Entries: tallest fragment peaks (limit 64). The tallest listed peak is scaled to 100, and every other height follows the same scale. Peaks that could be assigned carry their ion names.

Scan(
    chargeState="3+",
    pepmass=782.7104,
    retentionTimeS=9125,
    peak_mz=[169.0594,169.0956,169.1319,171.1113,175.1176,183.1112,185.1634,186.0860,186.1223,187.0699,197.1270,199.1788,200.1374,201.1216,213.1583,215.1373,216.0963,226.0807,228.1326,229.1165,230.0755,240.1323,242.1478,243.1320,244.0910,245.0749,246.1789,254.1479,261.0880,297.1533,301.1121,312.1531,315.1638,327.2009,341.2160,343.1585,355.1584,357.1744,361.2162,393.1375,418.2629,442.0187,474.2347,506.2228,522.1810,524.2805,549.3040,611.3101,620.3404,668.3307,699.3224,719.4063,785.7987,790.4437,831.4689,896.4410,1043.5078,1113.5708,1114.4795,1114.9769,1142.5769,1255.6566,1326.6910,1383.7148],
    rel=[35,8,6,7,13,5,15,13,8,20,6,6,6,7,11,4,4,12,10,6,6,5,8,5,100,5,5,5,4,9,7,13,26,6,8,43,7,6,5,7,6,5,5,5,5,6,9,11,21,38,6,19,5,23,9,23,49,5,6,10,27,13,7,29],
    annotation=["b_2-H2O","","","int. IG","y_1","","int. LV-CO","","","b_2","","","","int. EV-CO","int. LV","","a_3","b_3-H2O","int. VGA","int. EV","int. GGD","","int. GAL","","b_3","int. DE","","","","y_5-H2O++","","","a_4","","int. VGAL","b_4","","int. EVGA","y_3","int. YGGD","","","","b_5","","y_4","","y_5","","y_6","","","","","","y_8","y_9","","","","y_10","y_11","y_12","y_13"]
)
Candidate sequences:
1. [Acetyl]-SGGVYGGDEVGALVFDIGSYSVR: 0.99
Error: -3.5 ppm; Matched intensity: 69%; Backbone bonds with an ion: 15 of 22; Protein: Actin-like protein 6A (ACTL6A, A0A671Z003); Order not fixed by the main ion series: S1-G2, G6-V10, D16-I17, S21-V22
Further peaks fit a co-eluting peptide: GQDMETEAHQNKLEEMINELAVAMTAVK (4+, m/z 783.38): b_2 186.0860, y_2 246.1789, b_3 301.1121, y_4 418.2629, y_5 549.3040, y_6 620.3404, y_7 719.4063, y_8 790.4437

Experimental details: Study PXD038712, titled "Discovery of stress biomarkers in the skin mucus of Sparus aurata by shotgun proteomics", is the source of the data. The sample comes from Sparus aurata. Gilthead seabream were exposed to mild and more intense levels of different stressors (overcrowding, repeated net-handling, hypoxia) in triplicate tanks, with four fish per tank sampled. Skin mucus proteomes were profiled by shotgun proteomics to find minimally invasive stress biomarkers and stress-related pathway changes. Conditions of this sample: material: skin mucus; treatment: hypoxia. Enzymatic digestion was performed using trypsin. Run on Q Exactive.